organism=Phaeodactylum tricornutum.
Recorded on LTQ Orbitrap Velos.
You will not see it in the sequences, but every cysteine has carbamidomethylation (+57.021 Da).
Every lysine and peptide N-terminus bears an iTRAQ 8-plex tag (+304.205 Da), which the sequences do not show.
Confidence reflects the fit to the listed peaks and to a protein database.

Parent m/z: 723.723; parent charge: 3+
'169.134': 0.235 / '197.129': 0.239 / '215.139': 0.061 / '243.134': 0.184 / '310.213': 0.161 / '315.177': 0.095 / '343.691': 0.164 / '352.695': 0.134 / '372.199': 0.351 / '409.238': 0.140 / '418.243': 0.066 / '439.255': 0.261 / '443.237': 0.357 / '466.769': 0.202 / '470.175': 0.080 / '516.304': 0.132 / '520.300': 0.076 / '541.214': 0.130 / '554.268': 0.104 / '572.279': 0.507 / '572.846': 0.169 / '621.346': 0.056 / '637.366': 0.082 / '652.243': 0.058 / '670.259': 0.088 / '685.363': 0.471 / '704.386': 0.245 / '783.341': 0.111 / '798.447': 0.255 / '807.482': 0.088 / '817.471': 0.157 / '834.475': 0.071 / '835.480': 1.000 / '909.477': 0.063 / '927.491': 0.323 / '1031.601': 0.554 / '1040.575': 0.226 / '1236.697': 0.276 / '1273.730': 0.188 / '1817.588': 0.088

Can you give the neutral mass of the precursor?
The calculation (m/z − 1.00728) × 3 returns 2168.147 Da.

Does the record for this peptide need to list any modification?
Yes, the peptide has phosphorylation on S16.

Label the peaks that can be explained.
835.48 -> b5, 1031.60 -> b7, 572.28 -> y6-H3PO4, 685.36 -> y7-H3PO4, 443.24 -> y5-H3PO4, 372.20 -> y4-H3PO4, 927.49 -> y9-H3PO4, 1236.70 -> y12-H3PO4, 439.26 -> internal-PVIE, 798.45 -> y8-H3PO4, 704.39 -> b4-H2O, 197.13 -> internal-PV, 169.13 -> internal-PV-CO, 1040.58 -> y10-H3PO4, 1273.73 -> b9, 243.13 -> internal-IE, 310.21 -> internal-LPV, 817.47 -> b5-H2O, 541.21 -> y5, 783.34 -> y7, 315.18 -> y3-H3PO4, 670.26 -> y6, 807.48 -> a5, 470.18 -> y4, 520.30 -> b2, 215.14 -> internal-TL, 652.24 -> y6-H2O, 621.35 -> b3

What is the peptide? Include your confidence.
TNTTLPVIEILEAGAS[+79.9663]R (99%)

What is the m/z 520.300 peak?
Ion b2 is the peak at m/z 520.300: the first 2 residues (TN), charge 1+.

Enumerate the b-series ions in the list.
b2, b3, b5, b7 and b9.

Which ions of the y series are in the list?
y4, y5, y6 and y7.